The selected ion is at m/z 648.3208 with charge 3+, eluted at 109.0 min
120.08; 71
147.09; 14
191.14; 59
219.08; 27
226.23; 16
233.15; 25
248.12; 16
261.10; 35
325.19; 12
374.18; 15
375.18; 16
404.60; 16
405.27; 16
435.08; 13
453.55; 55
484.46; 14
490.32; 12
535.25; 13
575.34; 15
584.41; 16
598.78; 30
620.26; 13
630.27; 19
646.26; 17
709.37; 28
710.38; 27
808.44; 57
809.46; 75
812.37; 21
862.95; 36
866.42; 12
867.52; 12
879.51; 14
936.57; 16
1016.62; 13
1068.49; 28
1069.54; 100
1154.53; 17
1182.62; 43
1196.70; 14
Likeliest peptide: AFTSE(me)EFTHFLEELTK
Assignment confidence: 0.45
Next best: AFTSEE(me)FTHFLEELTK, 0.45
The fragments leave the site open.
Measured neutral mass: 1941.941 Da
Peaks accounted for under the best match: y1 = 147.09; y2 = 248.12; y4 = 490.32; y7 = 879.51; y8 = 1016.62; y13²⁺ = 812.37; y14²⁺ = 862.95; y15²⁺ = 936.57; b2 = 219.08; b7-H2O = 808.44; a2 = 191.14; Imm-F = 120.08

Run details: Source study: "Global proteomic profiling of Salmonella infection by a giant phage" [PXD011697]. The material is from Salmonella phage SPN3US. Cells pelleted, boiled in SDS buffer, separated on 12% SDS-PAGE, each lane cut into six slices, reduced (TCEP), alkylated (iodoacetamide), trypsin digested in gel; HPLC-ESI-MS/MS on Orbitrap Fusion Lumos. Conditions of this sample: material: cells; medium: M9CA medium with glucose. The digest was prepared with trypsin. The measurements were made on Orbitrap Fusion Lumos. Fragments were measured at unit resolution, so match them within 0.5 m/z.